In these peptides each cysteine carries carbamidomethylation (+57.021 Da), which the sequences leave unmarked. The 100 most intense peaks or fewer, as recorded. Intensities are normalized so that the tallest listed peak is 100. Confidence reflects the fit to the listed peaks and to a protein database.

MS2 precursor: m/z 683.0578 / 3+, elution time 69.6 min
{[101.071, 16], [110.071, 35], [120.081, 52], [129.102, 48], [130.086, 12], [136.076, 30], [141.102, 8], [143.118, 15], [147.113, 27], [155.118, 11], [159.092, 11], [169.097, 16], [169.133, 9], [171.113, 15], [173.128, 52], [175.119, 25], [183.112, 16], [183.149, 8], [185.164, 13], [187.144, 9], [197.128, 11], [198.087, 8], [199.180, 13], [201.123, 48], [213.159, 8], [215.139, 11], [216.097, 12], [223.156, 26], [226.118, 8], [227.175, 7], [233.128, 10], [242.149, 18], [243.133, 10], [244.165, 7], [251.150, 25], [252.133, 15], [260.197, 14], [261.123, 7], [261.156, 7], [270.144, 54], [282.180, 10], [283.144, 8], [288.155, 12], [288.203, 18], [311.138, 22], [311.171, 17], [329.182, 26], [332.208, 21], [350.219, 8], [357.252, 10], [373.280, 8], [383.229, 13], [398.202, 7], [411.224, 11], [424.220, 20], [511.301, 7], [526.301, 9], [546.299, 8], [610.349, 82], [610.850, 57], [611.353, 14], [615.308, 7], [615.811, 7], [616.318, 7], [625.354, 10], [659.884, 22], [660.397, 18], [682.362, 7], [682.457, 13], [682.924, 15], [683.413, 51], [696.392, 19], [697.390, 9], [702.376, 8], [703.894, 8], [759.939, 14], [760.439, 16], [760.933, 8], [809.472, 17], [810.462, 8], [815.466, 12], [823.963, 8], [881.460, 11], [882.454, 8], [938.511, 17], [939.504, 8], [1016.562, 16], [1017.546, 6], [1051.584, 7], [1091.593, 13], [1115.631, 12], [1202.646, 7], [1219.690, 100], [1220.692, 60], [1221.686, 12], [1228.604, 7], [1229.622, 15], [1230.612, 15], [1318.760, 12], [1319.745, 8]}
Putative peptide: ISSIQSIVPALEIANAHRK
How sure: confident, 99%
Calculated monoisotopic mass: 2046.1586 Da
Matched intensity: 59%
Protein's organism: Homo sapiens
Neutral mass: 2046.152 Da
Order not fixed by the main ion series: I1-S2, S6-I7, P9-A10, A16-R18
Ion assignments: [(147.113, "y1"), (511.301, "y4"), (625.354, "y5"), (696.392, "y6"), (809.472, "y7"), (938.511, "y8"), (1051.584, "y9"), (526.301, "y9++"), (1219.690, "y11"), (610.349, "y11++"), (1318.760, "y12"), (659.884, "y12++"), (759.939, "y14++"), (823.963, "y15++"), (201.123, "b2"), (288.155, "b3"), (129.102, "y1-H2O"), (130.086, "y1-NH3"), (1202.646, "y11-NH3"), (815.466, "y15-NH3++"), (183.112, "b2-H2O"), (270.144, "b3-H2O"), (383.229, "b4-H2O"), (810.462, "b8-H2O"), (173.128, "a2"), (141.102, "int(PA-CO)"), (169.097, "int(PA)"), (169.133, "int(VP-CO)"), (185.164, "int(IV-CO)"), (197.128, "int(VP)"), (198.087, "int(QS-H2O)"), (213.159, "int(IV)"), (215.139, "int(LE-CO)"), (216.097, "int(QS)"), (242.149, "int(IQ)"), (243.133, "int(LE)"), (282.180, "int(PAL)"), (311.171, "int(SIQ-H2O)"), (329.182, "int(SIQ)"), (411.224, "int(PALE)"), (101.071, "imm Q"), (110.071, "imm H"), (610.850, "y11++ isotope"), (611.353, "y11++ 2nd isotope"), (697.390, "y6 isotope"), (760.439, "y14++ isotope"), (1220.692, "y11 isotope"), (1221.686, "y11 2nd isotope")]

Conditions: This one is from Homo sapiens. Androgen-sensitive VCaP prostate cancer cells were stimulated with the synthetic androgen R1881 and treated with the AR antagonist darolutamide, and profiled by label-free proteomics at two time points. The study compares protein responses with transcript responses to androgen stimulation and AR inhibition. The proteins were cleaved with trypsin. Mass spectrometer: Q Exactive Plus. Fragmentation method: HCD.